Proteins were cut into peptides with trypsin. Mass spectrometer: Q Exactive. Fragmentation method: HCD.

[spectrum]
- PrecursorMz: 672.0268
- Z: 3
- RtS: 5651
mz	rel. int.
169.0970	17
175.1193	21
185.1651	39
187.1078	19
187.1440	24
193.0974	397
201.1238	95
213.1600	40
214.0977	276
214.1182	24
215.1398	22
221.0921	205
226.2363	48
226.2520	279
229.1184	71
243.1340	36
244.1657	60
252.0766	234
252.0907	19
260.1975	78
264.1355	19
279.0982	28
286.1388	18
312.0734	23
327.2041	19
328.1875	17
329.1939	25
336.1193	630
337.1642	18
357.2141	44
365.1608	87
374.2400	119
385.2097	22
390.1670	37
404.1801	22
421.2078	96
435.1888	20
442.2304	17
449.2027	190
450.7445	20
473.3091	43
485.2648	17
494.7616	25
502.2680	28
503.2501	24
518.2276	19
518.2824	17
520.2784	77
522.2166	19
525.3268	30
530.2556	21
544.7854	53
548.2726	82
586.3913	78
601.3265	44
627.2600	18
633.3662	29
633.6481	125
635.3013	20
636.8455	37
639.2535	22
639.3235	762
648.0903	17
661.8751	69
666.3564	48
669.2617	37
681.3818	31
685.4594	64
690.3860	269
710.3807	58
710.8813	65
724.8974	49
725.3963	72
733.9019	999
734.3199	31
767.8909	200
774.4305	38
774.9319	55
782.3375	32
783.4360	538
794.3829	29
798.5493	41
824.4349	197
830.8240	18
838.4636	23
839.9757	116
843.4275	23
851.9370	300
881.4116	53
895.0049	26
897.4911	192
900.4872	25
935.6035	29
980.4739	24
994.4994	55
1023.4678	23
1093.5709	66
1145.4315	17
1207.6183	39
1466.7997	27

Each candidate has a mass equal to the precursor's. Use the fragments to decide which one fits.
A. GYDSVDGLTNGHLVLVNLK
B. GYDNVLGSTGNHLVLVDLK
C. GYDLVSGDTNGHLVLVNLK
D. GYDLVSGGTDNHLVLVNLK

Best fit: D
b and y ions matched: 12 for A, 5 for B, 19 for C and 21 for D.

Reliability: high, 99%
Assigned peaks: 169.0970 = internal VS-H2O | 185.1651 = internal LV-CO | 187.1078 = internal VS | 193.0974 = a2 | 201.1238 = internal DL-CO | 213.1600 = internal LV | 214.1182 = internal VN | 221.0921 = b2 | 229.1184 = internal DL | 260.1975 = y2 | 279.0982 = internal YD | 327.2041 = internal LVN | 328.1875 = internal DLV | 336.1193 = b3 | 357.2141 = y3-NH3 | 374.2400 = y3 | 421.2078 = a4 | 449.2027 = b4 | 473.3091 = y4 | 520.2784 = a5 | 525.3268 = y9++ | 530.2556 = b5-H2O | 548.2726 = b5 | 586.3913 = y5 | 633.3662 = y11++ | 635.3013 = b6 | 661.8751 = y12++ | 666.3564 = precursor-NH3+++ | 681.3818 = y13-H2O++ | 685.4594 = y6 | 690.3860 = y13++ | 724.8974 = y14-H2O++ | 725.3963 = y14-H2O++ isotope | 733.9019 = y14++ | 774.4305 = y15-H2O++ | 774.9319 = y15-H2O++ isotope | 783.4360 = y15++ | 798.5493 = y7 | 839.9757 = y16++ | 897.4911 = y17++ | 935.6035 = y8 | 1466.7997 = y14